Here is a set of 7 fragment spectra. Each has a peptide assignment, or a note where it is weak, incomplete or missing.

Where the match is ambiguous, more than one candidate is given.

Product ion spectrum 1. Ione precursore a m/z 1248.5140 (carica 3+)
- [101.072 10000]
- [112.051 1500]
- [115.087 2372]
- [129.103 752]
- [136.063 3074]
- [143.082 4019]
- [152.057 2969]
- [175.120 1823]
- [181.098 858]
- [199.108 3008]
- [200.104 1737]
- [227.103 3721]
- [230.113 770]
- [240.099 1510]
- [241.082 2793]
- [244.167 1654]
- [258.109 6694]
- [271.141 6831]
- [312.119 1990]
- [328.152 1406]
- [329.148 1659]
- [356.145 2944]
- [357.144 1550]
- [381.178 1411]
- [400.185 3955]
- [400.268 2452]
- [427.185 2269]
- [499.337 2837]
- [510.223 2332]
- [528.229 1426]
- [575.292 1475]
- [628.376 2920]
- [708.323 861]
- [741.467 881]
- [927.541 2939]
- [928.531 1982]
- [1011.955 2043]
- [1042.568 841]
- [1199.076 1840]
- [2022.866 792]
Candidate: AAQEPTPEEAT[+79.9663]PEAT[+79.9663]PDSDEDDAATDGEIEVRPK at M+2, 25%; else AAQEPT[+79.9663]PEEAT[+79.9663]PEATPDSDEDDAATDGEIEVRPK at M+2, 15%; else AAQEPT[+79.9663]PEEATPEAT[+79.9663]PDSDEDDAATDGEIEVRPK at M+2, 10%; else AAQEPTPEEAT[+79.9663]PEATPDSDEDDAAT[+79.9663]DGEIEVRPK at M+2, 10%
Annotated peaks (top candidate):
244.167 → y2
400.268 → y3
499.337 → y4
628.376 → y5
741.467 → y6
1042.568 → y9
143.082 → b2
271.141 → b3
400.185 → b4
129.103 → y1-H2O
115.087 → a2
258.109 → internal DAA
328.152 → internal EPT
329.148 → internal AQE
356.145 → internal PEE
427.185 → internal PEEA
101.072 → immonium Q

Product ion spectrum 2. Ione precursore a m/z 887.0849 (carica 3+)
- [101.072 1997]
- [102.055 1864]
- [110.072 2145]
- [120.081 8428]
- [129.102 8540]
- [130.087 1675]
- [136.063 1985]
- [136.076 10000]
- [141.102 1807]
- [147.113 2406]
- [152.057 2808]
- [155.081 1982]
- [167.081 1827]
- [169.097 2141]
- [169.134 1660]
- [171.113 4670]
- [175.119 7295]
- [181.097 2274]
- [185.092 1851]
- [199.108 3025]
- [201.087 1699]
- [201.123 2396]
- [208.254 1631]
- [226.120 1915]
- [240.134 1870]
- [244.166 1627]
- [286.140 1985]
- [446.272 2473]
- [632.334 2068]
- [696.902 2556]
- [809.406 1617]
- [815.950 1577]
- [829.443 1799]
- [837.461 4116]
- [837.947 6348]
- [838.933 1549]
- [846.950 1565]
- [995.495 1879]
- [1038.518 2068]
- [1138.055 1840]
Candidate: DGLPTSGGVSAPSRPNS[+79.9663]IHDADAISR at M+2, 30%; else DGLPTSGGVSAPS[+79.9663]RPNSIHDADAISR at M+2, 20%
Annotated peaks (top candidate):
175.119 → y1
446.272 → y4
632.334 → y6
286.140 → b3
809.406 → y15-H3PO4++
1038.518 → y21-H3PO4++
110.072 → immonium H

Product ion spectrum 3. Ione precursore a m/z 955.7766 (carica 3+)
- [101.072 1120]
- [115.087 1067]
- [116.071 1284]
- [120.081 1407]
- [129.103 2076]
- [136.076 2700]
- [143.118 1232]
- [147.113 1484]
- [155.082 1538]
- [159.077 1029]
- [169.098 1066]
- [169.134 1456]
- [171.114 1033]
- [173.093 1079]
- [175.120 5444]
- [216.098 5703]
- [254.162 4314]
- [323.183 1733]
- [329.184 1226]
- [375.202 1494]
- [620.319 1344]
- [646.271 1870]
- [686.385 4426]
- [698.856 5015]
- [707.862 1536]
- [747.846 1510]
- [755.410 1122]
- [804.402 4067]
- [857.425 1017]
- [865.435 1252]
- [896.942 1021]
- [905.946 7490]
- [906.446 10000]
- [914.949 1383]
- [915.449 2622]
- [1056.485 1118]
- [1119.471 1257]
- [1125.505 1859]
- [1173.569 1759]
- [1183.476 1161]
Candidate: RPS[+79.9663]PGAPYGPGPGVGTYGPSQPSPYANR at M+1, 90%
Share of listed intensity explained: 32%; Order not fixed by the main ion series: R1-P2, S3-A6, P7-V14, G15-Y17, G18-Q21, P22-S23, P24-N27
Annotated peaks:
175.120 → y1
620.319 → y5
804.402 → y7
1173.569 → y11
747.846 → y14++
254.162 → b2
646.271 → b6
915.449 → y8-NH3
323.183 → b3-H3PO4
865.435 → b9-H3PO4
101.072 → immonium Q
136.076 → immonium Y

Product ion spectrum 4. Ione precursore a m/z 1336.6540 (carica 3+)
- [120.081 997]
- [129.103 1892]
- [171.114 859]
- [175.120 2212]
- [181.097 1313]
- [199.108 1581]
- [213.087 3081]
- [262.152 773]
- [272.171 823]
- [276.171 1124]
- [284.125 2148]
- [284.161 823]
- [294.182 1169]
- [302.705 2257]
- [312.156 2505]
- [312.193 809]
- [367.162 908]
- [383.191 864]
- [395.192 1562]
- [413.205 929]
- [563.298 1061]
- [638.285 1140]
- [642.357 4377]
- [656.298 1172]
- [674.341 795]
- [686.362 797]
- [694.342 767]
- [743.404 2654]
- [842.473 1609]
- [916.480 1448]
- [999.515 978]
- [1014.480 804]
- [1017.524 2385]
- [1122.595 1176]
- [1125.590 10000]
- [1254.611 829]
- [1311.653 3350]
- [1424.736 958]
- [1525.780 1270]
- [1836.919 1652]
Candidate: FKS[+79.9663]TVEEITPEGTTSTPTIAPDVTLGEPGEVTPEQLR at M+1, 40%; else FKST[+79.9663]VEEITPEGTTSTPTIAPDVTLGEPGEVTPEQLR at M+1, 30%; else FKSTVEEIT[+79.9663]PEGTTSTPTIAPDVTLGEPGEVTPEQLR at M+1, 10%
Annotated peaks (top candidate):
175.120 → y1
642.357 → y5
743.404 → y6
842.473 → y7
1125.590 → y10
563.298 → y10++
1311.653 → y12
1424.736 → y13
1525.780 → y14
1836.919 → y17
276.171 → b2
916.480 → b8-H3PO4
1017.524 → b9-H3PO4
171.114 → internal LG
181.097 → internal TP-H2O
199.108 → internal TP
213.087 → internal PD
284.125 → internal PEG
294.182 → internal ITP-H2O
312.156 → internal PDV
312.193 → internal ITP
383.191 → internal APDV
413.205 → internal PDVT
120.081 → immonium F

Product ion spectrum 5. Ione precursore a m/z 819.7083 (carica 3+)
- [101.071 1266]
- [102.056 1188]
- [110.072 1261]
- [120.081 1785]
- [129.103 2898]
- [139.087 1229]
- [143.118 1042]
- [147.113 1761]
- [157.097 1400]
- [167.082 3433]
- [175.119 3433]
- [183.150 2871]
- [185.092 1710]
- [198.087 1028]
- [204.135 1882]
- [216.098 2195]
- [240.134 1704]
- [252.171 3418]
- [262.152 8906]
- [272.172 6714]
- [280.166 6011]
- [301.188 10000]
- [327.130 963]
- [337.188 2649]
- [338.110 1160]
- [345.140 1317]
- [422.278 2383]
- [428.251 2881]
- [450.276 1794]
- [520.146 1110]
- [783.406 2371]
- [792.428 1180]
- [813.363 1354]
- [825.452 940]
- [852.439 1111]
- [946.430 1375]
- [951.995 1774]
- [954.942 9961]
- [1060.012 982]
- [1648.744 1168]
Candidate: GLS[+79.9663]PIPSVSGYTEGSEAPNRDSR at M+1, 90%
Share of listed intensity explained: 36%; Order not fixed by the main ion series: G1-S3, P4-I5, P6-V8, S9-D21
Annotated peaks:
175.119 → y1
262.152 → y2
813.363 → y15++
954.942 → y18++
1060.012 → y20++
338.110 → b3
946.430 → y18-NH3++
240.134 → b3-H3PO4
337.188 → b4-H3PO4
450.276 → b5-H3PO4
143.118 → a2
345.140 → internal GSEA
102.056 → immonium E

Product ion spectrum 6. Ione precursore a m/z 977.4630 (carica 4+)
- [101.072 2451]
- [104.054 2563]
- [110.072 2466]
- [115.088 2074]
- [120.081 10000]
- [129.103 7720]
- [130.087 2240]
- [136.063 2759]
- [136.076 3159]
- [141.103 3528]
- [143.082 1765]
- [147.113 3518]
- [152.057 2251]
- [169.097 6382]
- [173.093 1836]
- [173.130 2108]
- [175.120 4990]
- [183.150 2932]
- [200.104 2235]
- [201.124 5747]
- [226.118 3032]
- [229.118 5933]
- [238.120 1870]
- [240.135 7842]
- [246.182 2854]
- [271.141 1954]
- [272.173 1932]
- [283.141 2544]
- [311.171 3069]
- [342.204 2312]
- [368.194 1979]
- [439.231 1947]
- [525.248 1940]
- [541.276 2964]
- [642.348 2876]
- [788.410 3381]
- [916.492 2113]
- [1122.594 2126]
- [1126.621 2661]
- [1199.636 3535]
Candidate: unknown

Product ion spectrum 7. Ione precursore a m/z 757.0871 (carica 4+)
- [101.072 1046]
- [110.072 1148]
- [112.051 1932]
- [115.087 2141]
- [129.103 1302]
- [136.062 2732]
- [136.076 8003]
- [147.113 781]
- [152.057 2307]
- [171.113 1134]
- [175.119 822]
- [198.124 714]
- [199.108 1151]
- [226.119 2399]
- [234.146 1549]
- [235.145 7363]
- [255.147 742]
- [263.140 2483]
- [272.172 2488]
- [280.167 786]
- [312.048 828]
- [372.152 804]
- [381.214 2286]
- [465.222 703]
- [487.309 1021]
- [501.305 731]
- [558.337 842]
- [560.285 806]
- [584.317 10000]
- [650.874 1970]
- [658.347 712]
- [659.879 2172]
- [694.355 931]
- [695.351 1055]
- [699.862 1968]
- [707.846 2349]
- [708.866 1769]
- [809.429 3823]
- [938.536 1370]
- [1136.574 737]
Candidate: none found

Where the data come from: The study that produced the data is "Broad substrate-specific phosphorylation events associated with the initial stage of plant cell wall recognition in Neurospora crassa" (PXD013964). Origin (species): Neurospora crassa. The peptides result from digestion with trypsin. Instrument for these spectra: Q Exactive.